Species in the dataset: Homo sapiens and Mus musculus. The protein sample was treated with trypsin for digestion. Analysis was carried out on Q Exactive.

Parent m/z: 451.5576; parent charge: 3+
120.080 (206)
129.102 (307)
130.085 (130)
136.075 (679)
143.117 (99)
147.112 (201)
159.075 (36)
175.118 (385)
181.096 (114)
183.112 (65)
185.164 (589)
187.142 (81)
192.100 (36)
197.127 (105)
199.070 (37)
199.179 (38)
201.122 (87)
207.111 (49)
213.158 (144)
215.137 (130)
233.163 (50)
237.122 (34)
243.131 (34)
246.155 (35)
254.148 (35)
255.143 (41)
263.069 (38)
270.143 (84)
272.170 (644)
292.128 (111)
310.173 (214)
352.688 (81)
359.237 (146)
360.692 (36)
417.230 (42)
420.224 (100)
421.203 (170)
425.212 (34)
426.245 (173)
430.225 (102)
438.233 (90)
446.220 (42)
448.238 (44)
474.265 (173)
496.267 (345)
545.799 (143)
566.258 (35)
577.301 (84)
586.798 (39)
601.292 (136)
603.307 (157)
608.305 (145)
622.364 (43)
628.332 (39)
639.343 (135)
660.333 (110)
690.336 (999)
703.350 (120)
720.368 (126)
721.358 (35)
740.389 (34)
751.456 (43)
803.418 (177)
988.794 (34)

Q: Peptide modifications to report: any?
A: Yes. The peptide carries the following: oxidation on M1.

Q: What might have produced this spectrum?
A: M[Oxidation]DVGTIYREPR (prob. 99%)

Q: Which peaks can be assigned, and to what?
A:
136.08  Imm-Y
175.12  y1
199.07  b2-CH4SO
255.14  y2-NH3
263.07  b2
272.17  y2
360.69  y5(2+)
417.23  y6(2+)
430.23  precursor-CH4SO(3+)
496.27  y8(2+)
545.80  y9(2+)
603.31  y10(2+)
703.35  y5-NH3
720.37  y5

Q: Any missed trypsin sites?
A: The peptide has 1, after R8.

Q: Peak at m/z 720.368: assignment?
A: m/z 720.368 is identified as y5, representing the last 5 residues (YREPR), charge 1+.

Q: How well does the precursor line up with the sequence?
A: Calculated m/z 451.5591 implies an error of -3.3 ppm.

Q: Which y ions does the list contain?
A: y1, y2, y5, y6, y8, y9 and y10.